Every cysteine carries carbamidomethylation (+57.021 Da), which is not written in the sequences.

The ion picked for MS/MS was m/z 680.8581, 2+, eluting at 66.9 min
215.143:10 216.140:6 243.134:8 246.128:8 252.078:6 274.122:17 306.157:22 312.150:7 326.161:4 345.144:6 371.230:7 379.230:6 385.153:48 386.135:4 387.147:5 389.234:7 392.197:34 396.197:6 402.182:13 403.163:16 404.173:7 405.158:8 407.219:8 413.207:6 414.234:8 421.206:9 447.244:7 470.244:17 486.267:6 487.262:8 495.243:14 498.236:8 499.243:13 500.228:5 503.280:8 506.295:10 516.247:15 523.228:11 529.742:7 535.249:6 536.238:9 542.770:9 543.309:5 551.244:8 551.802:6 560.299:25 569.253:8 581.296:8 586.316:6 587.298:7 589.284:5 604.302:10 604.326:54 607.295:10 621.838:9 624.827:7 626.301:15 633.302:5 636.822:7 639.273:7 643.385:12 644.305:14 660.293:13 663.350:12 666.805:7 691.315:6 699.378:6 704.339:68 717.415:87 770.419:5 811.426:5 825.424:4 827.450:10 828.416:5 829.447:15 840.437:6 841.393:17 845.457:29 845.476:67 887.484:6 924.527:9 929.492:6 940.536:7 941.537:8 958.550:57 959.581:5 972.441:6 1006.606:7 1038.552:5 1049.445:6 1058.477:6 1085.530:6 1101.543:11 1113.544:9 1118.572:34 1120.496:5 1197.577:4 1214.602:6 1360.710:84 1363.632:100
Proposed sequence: ELCLQITNELK
Est. probability: 99%
Modifications: only the fixed ones
Chemical formula: C58H101N15O20S
Monoisotopic mass: 1359.7068 Da
Error: -3.8 ppm
Intensity explained: 43%
Bonds covered: 8 of 10
Residues whose order the peaks leave open: E1-L2, E9-L10
Labelled peaks: 215.143 [a2] | 243.134 [b2] | 371.230 [y3-18] | 385.153 [b3-18] | 389.234 [y3] | 402.182 [internal CLQ] | 403.163 [b3] | 414.234 [y7-18^2] | 498.236 [b4-18] | 503.280 [y4] | 516.247 [b4] | 586.316 [y5-18] | 587.298 [y5-17] | 604.326 [y5] | 626.301 [b5-18] | 644.305 [b5] | 717.415 [y6] | 827.450 [y7-18] | 840.437 [b7-18] | 845.476 [y7] | 940.536 [y8-18] | 941.537 [y8-17] | 958.550 [y8] | 1118.572 [y9] | 1197.577 [b10-17] | 1214.602 [b10] | 1360.710 [parent]

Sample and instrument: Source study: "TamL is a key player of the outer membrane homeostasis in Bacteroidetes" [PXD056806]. The material is from Flavobacterium johnsoniae. Conditions of this sample: medium: CYE medium. The peptides come from proteins digested with trypsin. Tandem mass spectra were obtained on timsTOF Pro.